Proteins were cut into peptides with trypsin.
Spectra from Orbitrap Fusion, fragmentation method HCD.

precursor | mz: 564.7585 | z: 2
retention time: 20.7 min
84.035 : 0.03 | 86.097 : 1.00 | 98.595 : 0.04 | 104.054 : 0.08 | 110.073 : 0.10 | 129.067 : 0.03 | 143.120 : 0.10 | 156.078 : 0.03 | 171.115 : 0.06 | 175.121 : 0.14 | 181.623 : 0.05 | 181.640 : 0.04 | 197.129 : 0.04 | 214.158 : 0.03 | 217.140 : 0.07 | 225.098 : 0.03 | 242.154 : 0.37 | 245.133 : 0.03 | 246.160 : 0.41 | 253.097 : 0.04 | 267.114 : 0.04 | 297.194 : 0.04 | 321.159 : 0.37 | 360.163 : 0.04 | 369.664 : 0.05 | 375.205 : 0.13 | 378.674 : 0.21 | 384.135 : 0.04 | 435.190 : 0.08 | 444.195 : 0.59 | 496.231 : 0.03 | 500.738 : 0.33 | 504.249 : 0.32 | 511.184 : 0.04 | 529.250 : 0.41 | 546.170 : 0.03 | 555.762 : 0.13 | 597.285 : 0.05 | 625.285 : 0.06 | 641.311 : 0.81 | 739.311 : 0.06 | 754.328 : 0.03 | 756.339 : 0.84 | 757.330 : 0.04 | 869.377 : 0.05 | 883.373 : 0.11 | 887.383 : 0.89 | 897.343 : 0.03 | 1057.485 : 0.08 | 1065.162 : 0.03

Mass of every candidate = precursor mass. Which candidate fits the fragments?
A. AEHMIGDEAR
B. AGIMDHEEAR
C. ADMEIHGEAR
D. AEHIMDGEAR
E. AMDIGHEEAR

Select B (AGIMDHEEAR). Matches among the b and y ions: 7 for A, 18 for B, 7 for C, 7 for D and 11 for E.

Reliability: 0.99
Assignments: L/I immonium (86.097); y7 (887.383); y6 (756.339); y5 (641.311); y7^2 (444.195); y2 (246.160); y9^2 (529.250); b3 (242.154); y5^2 (321.159); y8^2 (500.738); y4 (504.249); y6^2 (378.674); y1 (175.121); y3 (375.205); precursor-H2O^2 (555.762); b8 (883.373); GI-CO internal (143.120); H immonium (110.073); M immonium (104.054); y9 (1057.485); y7-H2O^2 (435.190); IM-CO internal (217.140); b6 (625.285); y6-NH3 (739.311); GI internal (171.115); y7-H2O (869.377); y6-H2O^2 (369.664); DH internal (253.097); HE internal (267.114); IMD internal (360.163); DHEE internal (511.184); b2 (129.067); a3 (214.158); b7 (754.328); IM internal (245.133)